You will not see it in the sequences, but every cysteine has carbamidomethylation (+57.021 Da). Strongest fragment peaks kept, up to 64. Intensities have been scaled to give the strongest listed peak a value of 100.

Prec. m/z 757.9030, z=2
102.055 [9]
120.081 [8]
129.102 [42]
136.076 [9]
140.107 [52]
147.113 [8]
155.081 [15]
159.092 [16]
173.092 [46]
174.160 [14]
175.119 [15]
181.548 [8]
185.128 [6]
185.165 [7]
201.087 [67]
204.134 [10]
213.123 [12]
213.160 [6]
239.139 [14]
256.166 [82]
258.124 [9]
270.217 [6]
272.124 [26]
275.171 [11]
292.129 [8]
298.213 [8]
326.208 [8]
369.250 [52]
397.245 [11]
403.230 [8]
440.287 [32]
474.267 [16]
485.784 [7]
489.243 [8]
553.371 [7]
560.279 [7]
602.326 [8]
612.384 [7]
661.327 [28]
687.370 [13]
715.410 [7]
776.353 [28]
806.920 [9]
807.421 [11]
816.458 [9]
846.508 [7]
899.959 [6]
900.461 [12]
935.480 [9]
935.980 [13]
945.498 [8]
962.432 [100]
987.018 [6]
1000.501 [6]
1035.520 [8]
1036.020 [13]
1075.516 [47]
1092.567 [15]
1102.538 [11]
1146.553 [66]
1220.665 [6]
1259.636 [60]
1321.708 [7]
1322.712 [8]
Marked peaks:
* 962.432 = y8
* 256.166 = b2
* 1146.553 = y10
* 1259.636 = y11
* 369.250 = b3
* 1075.516 = y9
* 173.092 = int(TA)
* 440.287 = b4
* 661.327 = y6
* 776.353 = y7
* 159.092 = immonium W
* 175.119 = y1
* 155.081 = int(TA-H2O)
* 239.139 = b2-NH3
* 102.055 = immonium E
* 489.243 = y4
* 298.213 = int(K(prop)L)
* 553.371 = b5
* 560.279 = y5
* 270.217 = int(K(prop)L-CO)
* 185.128 = int(LA)
Likeliest peptide: AK(prop)LAIWDTAGQER (prob. 0.90)
Share of listed intensity explained: 54%; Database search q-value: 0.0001; Neutral mass: 1513.791 Da

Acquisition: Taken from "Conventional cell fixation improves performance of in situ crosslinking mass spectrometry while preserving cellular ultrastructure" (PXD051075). Organisms in this study: Escherichia coli and Homo sapiens. The sample: strain: A549; material: cells; treatment: 4% formaldehyde fixation; dose: 1 mM labeling reagent; time: 30 min labeling; medium: Ham's F-12K with 10% FBS. The peptides come from proteins digested with trypsin. Tandem mass spectra were obtained on Orbitrap Eclipse by means of HCD fragmentation.